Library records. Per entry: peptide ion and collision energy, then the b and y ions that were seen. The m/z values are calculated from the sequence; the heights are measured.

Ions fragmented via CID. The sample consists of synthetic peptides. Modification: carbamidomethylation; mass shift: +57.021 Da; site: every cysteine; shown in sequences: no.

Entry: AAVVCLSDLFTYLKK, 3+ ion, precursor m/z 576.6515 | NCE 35
793.437 (100) = y13^2+
743.902 (47) = y12^2+
694.368 (28) = y11^2+
242.150 (7) = b3
828.955 (6) = y14^2+
614.333 (5) = b6
557.811 (4) = y9^2+
341.218 (3) = b4

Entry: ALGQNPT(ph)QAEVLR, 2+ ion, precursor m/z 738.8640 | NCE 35
993.477 (100) = y8
646.803 (59) = y11^2+
484.251 (36) = b5
587.351 (35) = y5
1107.519 (35) = y9
896.424 (28) = y7
516.314 (27) = y4
387.271 (25) = y3
715.410 (17) = y6
288.203 (16) = y2
370.208 (12) = b4
703.345 (12) = y12^2+
497.242 (11) = y8^2+
554.263 (10) = y9^2+
1090.456 (10) = b10
1302.609 (9) = b12
618.293 (8) = y10^2+
1189.525 (8) = b11
890.377 (7) = b8
581.304 (6) = b6
448.716 (5) = y7^2+
961.414 (5) = b9
1292.599 (3) = y11
358.208 (2) = y6^2+
762.318 (2) = b7
242.150 (1) = b3

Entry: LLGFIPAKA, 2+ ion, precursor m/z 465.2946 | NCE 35
420.771 (100) = b8^2+
386.240 (42) = y4
544.349 (33) = b5
499.324 (7) = y5
431.265 (6) = b4
227.175 (3) = b2
408.753 (3) = y8^2+
703.414 (3) = y7
218.150 (2) = y2
712.439 (2) = b7
284.197 (1) = b3
289.187 (1) = y3
641.402 (1) = b6
816.498 (1) = y8
840.534 (1) = b8

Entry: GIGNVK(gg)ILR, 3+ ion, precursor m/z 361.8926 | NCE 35
457.283 (100) = y7^2+
401.287 (21) = y3
342.177 (15) = b4
322.216 (12) = y4^2+
171.113 (10) = b2
288.203 (7) = y2
371.750 (5) = y5^2+
175.119 (4) = y1
441.246 (4) = b5
398.737 (2) = b7^2+
428.772 (2) = y6^2+
513.825 (2) = y8^2+
643.425 (2) = y4
201.147 (1) = y3^2+
455.279 (1) = b8^2+

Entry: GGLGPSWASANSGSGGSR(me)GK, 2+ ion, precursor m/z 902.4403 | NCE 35
1078.524 (100) = y12
1149.561 (77) = y13
788.877 (68) = y17^2+
884.426 (55) = b10
760.366 (51) = y16^2+
920.454 (32) = y10
845.419 (27) = y18^2+
806.411 (24) = y9
991.492 (24) = y11
1335.640 (19) = y14
719.379 (18) = y8
575.326 (12) = y6
1519.725 (8) = y16
662.358 (7) = y7
873.930 (6) = y19^2+
655.320 (5) = b7
726.357 (5) = b8
813.389 (5) = b9
518.305 (4) = y5
668.324 (4) = y14^2+
800.877 (4) = b18^2+
1085.501 (4) = b12
1422.672 (4) = y15
461.283 (3) = y4
469.241 (3) = b6
711.840 (3) = y15^2+
829.388 (3) = b19^2+
998.469 (3) = b11
382.208 (2) = b5
496.249 (2) = y11^2+
1142.522 (2) = b13
1576.746 (2) = y17
1286.576 (1) = b15
1343.597 (1) = b16
1430.630 (1) = b17

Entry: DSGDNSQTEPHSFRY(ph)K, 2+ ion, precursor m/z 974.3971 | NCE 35
916.884 (100) = y15^2+
1014.456 (52) = y7
917.403 (48) = y6
787.343 (40) = y12^2+
934.338 (22) = b9
873.368 (17) = y14^2+
780.344 (11) = y5
901.344 (9) = b15^2+
1168.450 (7) = b11
1244.546 (6) = y9
693.312 (5) = y4
546.244 (4) = y3
730.322 (4) = y11^2+
779.829 (4) = b14^2+
844.857 (3) = y13^2+
1255.482 (3) = b12
1402.551 (3) = b13
622.777 (2) = y9^2+
686.806 (2) = y10^2+
704.248 (2) = b7
805.296 (2) = b8
1143.498 (2) = y8
390.142 (1) = y2
572.253 (1) = y8^2+
701.779 (1) = b13^2+

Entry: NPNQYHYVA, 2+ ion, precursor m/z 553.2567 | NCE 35
508.733 (100) = b8^2+
459.199 (45) = b7^2+
496.235 (44) = y8^2+
447.709 (8) = y7^2+
652.309 (8) = y5
754.327 (7) = b6
917.390 (7) = b7
780.367 (6) = y6
894.410 (5) = y7
454.204 (4) = b4
489.246 (4) = y4
189.123 (3) = y2
212.103 (3) = b2
377.667 (3) = b6^2+
352.187 (2) = y3
326.146 (1) = b3
617.268 (1) = b5

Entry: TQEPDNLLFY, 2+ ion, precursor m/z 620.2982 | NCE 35
911.447 (100) = b8
329.150 (78) = y2
1058.515 (74) = b9
798.363 (37) = b7
456.209 (26) = b4
182.081 (22) = y1
442.234 (22) = y3
555.318 (22) = y4
685.279 (19) = b6
359.156 (15) = b3
881.440 (15) = y7
230.114 (4) = b2
571.236 (4) = b5

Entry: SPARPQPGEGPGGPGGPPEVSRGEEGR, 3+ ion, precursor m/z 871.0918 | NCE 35
846.408 (100) = y18^2+
1100.522 (83) = y23^2+
1190.568 (70) = b25^2+
920.458 (47) = b9
861.913 (42) = b19^2+
1126.046 (39) = b24^2+
987.967 (29) = y21^2+
606.802 (14) = y11^2+
1188.576 (14) = b13
361.183 (12) = y3
445.228 (11) = y8^2+
547.247 (11) = y5
637.342 (11) = b6
712.350 (11) = y14^2+
977.480 (11) = b10
1219.078 (11) = b26^2+
1399.671 (11) = b16
412.230 (9) = b4
740.861 (8) = y15^2+
817.898 (7) = y17^2+
1131.554 (7) = b12
635.313 (6) = y12^2+
791.416 (6) = b8
769.371 (5) = y16^2+
1033.014 (5) = b22^2+
395.694 (4) = y7^2+
703.348 (4) = y6
748.866 (4) = b17^2+
1342.650 (4) = b15
1722.819 (4) = b19
663.823 (3) = y13^2+
700.339 (3) = b16^2+
939.440 (3) = y20^2+
1061.525 (3) = b23^2+
1074.533 (3) = b11
1178.573 (3) = y24^2+
1212.597 (3) = y11
1214.092 (3) = y25^2+
509.283 (2) = b5
594.791 (2) = b13^2+
643.318 (2) = b14^2+
671.829 (2) = b15^2+
790.380 (2) = y7
889.449 (2) = y8
911.448 (2) = b20^2+
1115.544 (2) = y10
396.212 (1) = b8^2+
489.244 (1) = b10^2+
490.226 (1) = y4
558.276 (1) = y10^2+
566.281 (1) = b12^2+
734.394 (1) = b7
910.930 (1) = y19^2+
1018.491 (1) = y9
1269.618 (1) = y12
1423.692 (1) = y14

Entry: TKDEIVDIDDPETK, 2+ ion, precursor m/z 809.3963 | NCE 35
1144.537 (100) = b10
474.256 (76) = y4
1031.489 (46) = y9
932.421 (40) = y8
1029.510 (25) = b9
589.283 (23) = y5
686.372 (21) = b6
704.310 (21) = y6
1388.643 (20) = y12
801.399 (17) = b7
914.483 (16) = b8
587.304 (12) = b5
1370.632 (10) = b12
248.160 (9) = y2
817.394 (9) = y7
1273.616 (7) = y11
345.177 (4) = b3
457.745 (4) = b8^2+
1471.680 (4) = b13
758.872 (3) = y13^2+
230.150 (2) = b2
572.790 (2) = y10^2+
736.344 (2) = b13^2+
377.203 (1) = y3
401.203 (1) = b7^2+
685.820 (1) = b12^2+